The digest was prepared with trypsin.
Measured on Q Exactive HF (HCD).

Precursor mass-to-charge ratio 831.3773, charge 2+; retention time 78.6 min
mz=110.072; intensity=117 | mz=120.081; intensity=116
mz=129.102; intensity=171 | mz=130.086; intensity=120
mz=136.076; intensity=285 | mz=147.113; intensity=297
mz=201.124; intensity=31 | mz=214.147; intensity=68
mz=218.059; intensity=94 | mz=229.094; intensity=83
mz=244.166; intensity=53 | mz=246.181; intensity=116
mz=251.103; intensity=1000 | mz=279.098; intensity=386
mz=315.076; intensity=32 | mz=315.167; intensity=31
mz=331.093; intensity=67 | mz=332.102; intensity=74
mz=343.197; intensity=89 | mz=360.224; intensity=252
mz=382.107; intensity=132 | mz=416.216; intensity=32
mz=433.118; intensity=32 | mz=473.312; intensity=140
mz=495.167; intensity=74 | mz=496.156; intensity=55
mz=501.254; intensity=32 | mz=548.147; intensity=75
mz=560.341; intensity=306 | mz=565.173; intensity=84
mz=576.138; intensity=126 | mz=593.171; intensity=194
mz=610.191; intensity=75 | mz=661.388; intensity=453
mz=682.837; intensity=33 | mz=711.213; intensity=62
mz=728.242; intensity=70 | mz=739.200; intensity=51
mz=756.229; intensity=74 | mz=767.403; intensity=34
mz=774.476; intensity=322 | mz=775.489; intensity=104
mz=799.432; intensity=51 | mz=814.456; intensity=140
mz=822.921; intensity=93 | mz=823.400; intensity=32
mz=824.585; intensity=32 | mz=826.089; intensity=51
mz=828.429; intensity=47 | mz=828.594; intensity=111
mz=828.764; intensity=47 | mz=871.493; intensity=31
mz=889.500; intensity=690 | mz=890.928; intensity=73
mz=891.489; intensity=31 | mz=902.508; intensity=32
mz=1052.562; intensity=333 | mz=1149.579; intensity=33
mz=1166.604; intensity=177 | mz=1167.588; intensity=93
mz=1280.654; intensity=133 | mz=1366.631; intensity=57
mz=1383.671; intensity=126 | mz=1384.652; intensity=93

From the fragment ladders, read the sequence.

The 2+ precursor ion, m/z 831.3773, has neutral mass 1660.740 Da.

y ladder, read from the C-terminal end, beginning with water plus a proton (19.018):
y1 147.113: +128.095 = K
y2 246.181: +99.068 = V
y3 360.224: +114.043 = N
y4 473.312: +113.088 = L/I
y5 560.341: +87.029 = S
y6 661.388: +101.047 = T
y7 774.476: +113.088 = L/I
y8 889.500: +115.024 = D
y9 1052.562: +163.062 = Y
y10 1166.604: +114.042 = N
y11 1280.654: +114.050 = N
y12 1383.671: +103.017 = C
The gap from the last y ion to the whole peptide (MH+) is 278.08, which corresponds to maybe D + Y, or M + M(+15.99); order not shown

b series, N-terminal residue first, counted from a proton (1.007):
b2 279.098: +278.091 = maybe D + Y, or F + M, or M + M(+15.99); order not shown
b3 382.107: +103.009 = C
b4 496.156: +114.049 = N
b5 610.191: +114.035 = N

Reading, N- to C-terminus: (278.091 Da)CNNYDLTSLNVK (unresolved stretches are given as masses). Read L as L or I.

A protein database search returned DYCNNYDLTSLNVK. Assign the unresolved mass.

The gap of 278.091 is DY, calculated 278.090.
Calculated mass 1660.740 Da; observed 1660.740 Da.

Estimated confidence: 99%
Peak labels:
| m/z | ion |
|---|---|
| 129.102 | y1-H2O |
| 130.086 | y1-NH3 |
| 136.076 | imm. Y |
| 147.113 | y1 |
| 201.124 | SL internal |
| 218.059 | CN internal |
| 229.094 | NN internal |
| 246.181 | y2 |
| 251.103 | a2 |
| 279.098 | b2 |
| 315.167 | SLN internal |
| 332.102 | CNN internal |
| 343.197 | y3-NH3 |
| 360.224 | y3 |
| 382.107 | b3 |
| 416.216 | TSLN internal |
| 473.312 | y4 |
| 495.167 | YCNN internal |
| 496.156 | b4 |
| 560.341 | y5 |
| 593.171 | b5-NH3 |
| 610.191 | b5 |
| 661.388 | y6 |
| 756.229 | b6-NH3 |
| 774.476 | y7 |
| 871.493 | y8-H2O |
| 889.500 | y8 |
| 1052.562 | y9 |
| 1149.579 | y10-NH3 |
| 1166.604 | y10 |
| 1280.654 | y11 |
| 1366.631 | y12-NH3 |
| 1383.671 | y12 |